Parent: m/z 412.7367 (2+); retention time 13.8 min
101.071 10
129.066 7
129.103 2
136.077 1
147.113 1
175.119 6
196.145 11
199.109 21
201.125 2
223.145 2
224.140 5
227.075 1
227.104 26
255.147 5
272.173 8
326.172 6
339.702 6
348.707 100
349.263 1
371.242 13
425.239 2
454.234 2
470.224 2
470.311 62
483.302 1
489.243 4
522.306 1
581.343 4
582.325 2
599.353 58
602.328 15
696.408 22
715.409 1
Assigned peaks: 101.071: a2, 129.066: b2, 175.119: y1, 199.109: int(PE-CO), 227.104: int(PE), 255.147: y2-NH3, 272.173: y2, 326.172: int(PEV), 339.702: y6-H2O++, 348.707: y6++, 371.242: y3, 425.239: int(PEVV), 454.234: b5, 470.311: y4, 581.343: y5-H2O, 582.325: y5-NH3, 599.353: y5, 696.408: y6
Putative IDs:
- GAPEVVPR 99%
Modifications: none
Theoretical neutral mass: 823.4552 Da
Precursor error: +4.4 ppm
Explained intensity: 88%
Bonds covered: 6 of 7
Source protein: ADP-ribosyl-[dinitrogen reductase] hydrolase (SAMN02745219_01424, A0A1M6FAJ8)
Protein positions: 222-229
Observed mass: 823.459 Da

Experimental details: This one is from Desulfofundulus sp. TPOSR. Recorded for this sample: strain: TPOSR (DSM 110707); genome: GCF_011393055.1; material: cells; treatment: lactate (20 mM) as electron donor; time: mid-exponential phase. Enzyme: trypsin. Mass spectrometer Orbitrap Exploris 480, fragmentation HCD.